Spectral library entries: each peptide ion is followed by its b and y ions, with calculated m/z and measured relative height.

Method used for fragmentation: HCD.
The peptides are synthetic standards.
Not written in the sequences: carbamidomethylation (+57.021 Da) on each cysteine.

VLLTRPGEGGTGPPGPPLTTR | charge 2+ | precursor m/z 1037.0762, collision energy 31
- 175.119  67 [y1]
- 583.393  67 [b5]
- 866.509  33 [b8]
- 1207.643  67 [y13]
- 1389.749  33 [b15]
- 1490.760  100 [y16]

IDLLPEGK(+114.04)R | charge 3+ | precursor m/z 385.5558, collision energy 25
- 175.119  2 [y1]
- 209.132  2 [y2++]
- 229.118  47 [b2]
- 342.202  27 [b3]
- 350.690  100 [y5++]
- 407.233  14 [y6++]
- 417.257  5 [y2]
- 455.286  5 [b4]
- 474.278  21 [y3]
- 552.339  2 [b5]
- 603.321  11 [y4]
- 700.374  53 [y5]
- 813.458  3 [y6]

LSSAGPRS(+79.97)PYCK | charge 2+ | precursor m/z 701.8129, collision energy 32
- 147.113  50 [y1]
- 201.123  24 [b2]
- 307.143  100 [y2]
- 522.720  19 [y8++]
- 558.239  14 [y9++]
- 567.260  72 [y4]
- 601.755  20 [y10++]
- 645.271  24 [y11++]
- 669.368  10 [b7]
- 836.366  18 [b8]
- 987.412  7 [y7]
- 1044.433  18 [y8]
- 1096.482  28 [b10]
- 1202.502  12 [y10]
- 1256.513  11 [b11]

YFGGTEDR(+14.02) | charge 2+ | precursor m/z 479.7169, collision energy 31
- 189.135  11 [y1]
- 304.162  7 [y2]
- 311.139  6 [b2]
- 368.160  1 [b3]
- 398.185  2 [y7++]
- 433.204  3 [y3]
- 534.252  3 [y4]
- 591.273  10 [y5]
- 648.295  100 [y6]
- 795.363  21 [y7]

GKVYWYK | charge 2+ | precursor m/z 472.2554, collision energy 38
- 147.113  45 [y1]
- 186.124  70 [b2]
- 285.192  22 [b3]
- 310.176  100 [y2]
- 448.255  7 [b4]
- 496.255  44 [y3]
- 659.319  35 [y4]
- 758.387  25 [y5]

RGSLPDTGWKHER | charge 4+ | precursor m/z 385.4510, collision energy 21
- 175.119  2 [y1]
- 214.130  6 [b2]
- 221.114  3 [y3++]
- 301.162  42 [b3]
- 304.162  2 [y2]
- 305.159  7 [y7+++]
- 375.853  100 [y9+++]
- 378.201  2 [y5++]
- 406.712  11 [y6++]
- 414.246  61 [b4]
- 441.220  8 [y3]
- 457.236  32 [y7++]
- 514.749  37 [y8++]
- 563.275  74 [y9++]
- 569.315  3 [y4]
- 626.326  5 [b6]

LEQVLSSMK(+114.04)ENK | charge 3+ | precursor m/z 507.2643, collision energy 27
- 147.113  31 [y1]
- 243.134  79 [b2]
- 261.156  37 [y2]
- 316.672  7 [y4++]
- 371.193  61 [b3]
- 382.192  12 [y5++]
- 390.198  25 [y3]
- 425.708  14 [y6++]
- 469.224  20 [y7++]
- 470.261  53 [b4]
- 525.766  18 [y8++]
- 575.300  12 [y9++]
- 583.345  20 [b5]
- 630.319  76 [b10++]
- 632.336  77 [y4]
- 639.330  27 [y10++]
- 670.377  10 [b6]
- 687.340  7 [b11++]
- 703.851  25 [y11++]
- 763.377  31 [y5]
- 850.409  48 [y6]
- 937.441  100 [y7]
- 1050.525  53 [y8]
- 1149.593  10 [y9]